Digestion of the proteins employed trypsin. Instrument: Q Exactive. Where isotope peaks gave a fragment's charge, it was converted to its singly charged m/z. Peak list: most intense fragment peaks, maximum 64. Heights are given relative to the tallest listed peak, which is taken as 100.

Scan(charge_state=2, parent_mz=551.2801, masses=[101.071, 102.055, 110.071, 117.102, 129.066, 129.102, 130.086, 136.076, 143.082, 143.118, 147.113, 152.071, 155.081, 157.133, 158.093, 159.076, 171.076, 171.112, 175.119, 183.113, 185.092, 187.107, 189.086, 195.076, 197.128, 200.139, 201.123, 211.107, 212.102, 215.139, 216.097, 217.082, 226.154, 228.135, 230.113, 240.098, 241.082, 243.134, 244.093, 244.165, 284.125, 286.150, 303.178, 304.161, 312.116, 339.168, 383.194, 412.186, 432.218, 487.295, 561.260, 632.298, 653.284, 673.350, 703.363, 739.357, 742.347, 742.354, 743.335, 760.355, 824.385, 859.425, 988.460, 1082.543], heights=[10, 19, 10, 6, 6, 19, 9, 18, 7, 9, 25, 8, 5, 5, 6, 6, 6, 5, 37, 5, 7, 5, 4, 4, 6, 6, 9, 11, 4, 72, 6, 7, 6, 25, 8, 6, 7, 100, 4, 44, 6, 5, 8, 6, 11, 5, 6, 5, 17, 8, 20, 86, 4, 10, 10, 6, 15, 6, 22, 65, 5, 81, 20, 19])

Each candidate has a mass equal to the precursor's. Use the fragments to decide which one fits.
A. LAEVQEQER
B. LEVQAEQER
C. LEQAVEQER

B (LEVQAEQER). Tally of matched b and y ions: 5 for A, 9 for B and 7 for C.

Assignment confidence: very strong, 99%
Fragment annotation:
m/z 101.071: Q immonium
m/z 102.055: E immonium
m/z 158.093: y1-NH3
m/z 175.119: y1
m/z 200.139: internal VQ-CO
m/z 215.139: a2
m/z 228.135: internal VQ
m/z 243.134: b2
m/z 286.150: y2-H2O
m/z 304.161: y2
m/z 432.218: y3
m/z 561.260: y4
m/z 632.298: y5
m/z 742.347: y6-H2O
m/z 743.335: y6-NH3
m/z 760.355: y6
m/z 859.425: y7
m/z 988.460: y8